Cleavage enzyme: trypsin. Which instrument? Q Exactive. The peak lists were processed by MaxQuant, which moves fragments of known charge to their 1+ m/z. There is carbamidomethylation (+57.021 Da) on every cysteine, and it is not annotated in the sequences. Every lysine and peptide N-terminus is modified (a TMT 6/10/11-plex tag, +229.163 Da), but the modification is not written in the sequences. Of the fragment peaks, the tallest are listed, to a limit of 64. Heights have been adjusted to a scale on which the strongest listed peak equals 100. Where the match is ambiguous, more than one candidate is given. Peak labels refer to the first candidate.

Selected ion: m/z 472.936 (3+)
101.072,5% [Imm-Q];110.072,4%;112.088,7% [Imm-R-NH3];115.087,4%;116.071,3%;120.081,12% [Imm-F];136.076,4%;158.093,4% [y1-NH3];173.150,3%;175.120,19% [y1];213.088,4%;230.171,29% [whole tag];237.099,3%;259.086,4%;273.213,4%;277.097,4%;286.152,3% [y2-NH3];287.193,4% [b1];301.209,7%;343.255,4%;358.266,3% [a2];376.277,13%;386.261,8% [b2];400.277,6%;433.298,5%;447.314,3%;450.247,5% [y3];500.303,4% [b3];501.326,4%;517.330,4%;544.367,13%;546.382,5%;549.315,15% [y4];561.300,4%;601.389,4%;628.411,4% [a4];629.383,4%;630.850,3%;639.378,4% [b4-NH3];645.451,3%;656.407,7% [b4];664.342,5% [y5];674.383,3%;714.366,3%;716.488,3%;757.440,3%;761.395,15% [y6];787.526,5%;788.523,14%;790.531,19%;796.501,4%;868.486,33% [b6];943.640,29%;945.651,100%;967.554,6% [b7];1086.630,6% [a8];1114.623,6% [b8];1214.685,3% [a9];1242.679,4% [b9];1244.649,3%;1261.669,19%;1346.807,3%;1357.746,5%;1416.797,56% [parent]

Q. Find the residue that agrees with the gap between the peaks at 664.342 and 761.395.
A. The gap is 97.053, which matches proline (P), residue mass 97.053.

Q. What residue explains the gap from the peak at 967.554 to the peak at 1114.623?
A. The spacing comes out at 147.069. That corresponds to phenylalanine (F), residue mass 147.068.

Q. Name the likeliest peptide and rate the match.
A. GVNRPDVFQR (prob. 99%)

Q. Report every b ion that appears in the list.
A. b1, b2, b3, b4, b6, b7, b8 and b9.

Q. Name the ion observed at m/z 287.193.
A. The ion at m/z 287.193 is b1, corresponding to the first residue (G), charge 1+.

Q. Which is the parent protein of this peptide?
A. NAD(P)H-quinone oxidoreductase (H16_A1046, Q0KCT3), residues 38 to 47.